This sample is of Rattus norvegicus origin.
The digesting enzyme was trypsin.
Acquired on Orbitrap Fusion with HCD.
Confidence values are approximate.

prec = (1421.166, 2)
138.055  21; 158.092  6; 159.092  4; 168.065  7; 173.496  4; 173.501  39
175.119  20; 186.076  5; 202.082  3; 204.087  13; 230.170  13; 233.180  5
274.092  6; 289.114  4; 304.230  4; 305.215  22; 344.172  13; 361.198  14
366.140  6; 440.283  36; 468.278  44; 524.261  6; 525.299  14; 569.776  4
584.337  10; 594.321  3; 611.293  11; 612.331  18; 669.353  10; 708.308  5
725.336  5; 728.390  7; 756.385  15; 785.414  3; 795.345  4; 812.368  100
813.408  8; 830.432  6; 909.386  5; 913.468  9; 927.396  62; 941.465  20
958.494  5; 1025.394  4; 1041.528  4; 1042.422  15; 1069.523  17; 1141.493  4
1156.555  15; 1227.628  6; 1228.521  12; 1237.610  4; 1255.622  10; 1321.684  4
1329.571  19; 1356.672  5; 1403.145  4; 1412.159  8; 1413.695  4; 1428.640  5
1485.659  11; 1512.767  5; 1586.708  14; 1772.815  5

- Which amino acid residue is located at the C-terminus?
  Arginine [R].

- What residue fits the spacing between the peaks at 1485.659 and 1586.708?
  The spacing comes out at 101.049. That corresponds to threonine (T), residue mass 101.048.

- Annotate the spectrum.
  812.368: y6; 927.396: y7; 468.278: b1; 440.283: a1; 305.215: tag ion; 941.465: b7; 175.119: y1; 1329.571: y11; 612.331: b3; 1069.523: b8; 756.385: b5; 1042.422: y8; 1156.555: b9; 361.198: y2; 525.299: b2; 1586.708: y14; 344.172: y2-17; 1228.521: y10; 611.293: y4; 1485.659: y13; 584.337: a3; 1255.622: b10; 669.353: b4; 913.468: a7; 813.408: b6; 1412.159: parent-18^2; 728.390: a5; 1227.628: a10; 158.092: y1-17; 524.261: y3; 725.336: y5; 1356.672: b11; 909.386: y7-18; 1512.767: b13; 708.308: y5-17; 1428.640: y12; 1772.815: y16; 1041.528: a8; 159.092: imm(W); 1141.493: y9; 1237.610: b10-18; 795.345: y6-17; 289.114: internal-SNS; 1413.695: b12; 1025.394: y8-17; 594.321: b3-18; 202.082: internal-SN; 785.414: a6

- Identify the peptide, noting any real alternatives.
  [TMTpro]-YGSGSGQQSVTGVTSVDDSNSYWR, 99%

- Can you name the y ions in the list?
  y1, y2, y3, y4, y5, y6, y7, y8, y9, y10, y11, y12, y13, y14 and y16.

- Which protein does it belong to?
  Stromal cell derived factor 2 (Sdf2, D4A4H5), residues 56 to 79.

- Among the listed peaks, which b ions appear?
  b1, b2, b3, b4, b5, b6, b7, b8, b9, b10, b11, b12 and b13.

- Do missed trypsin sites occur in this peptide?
  There are none.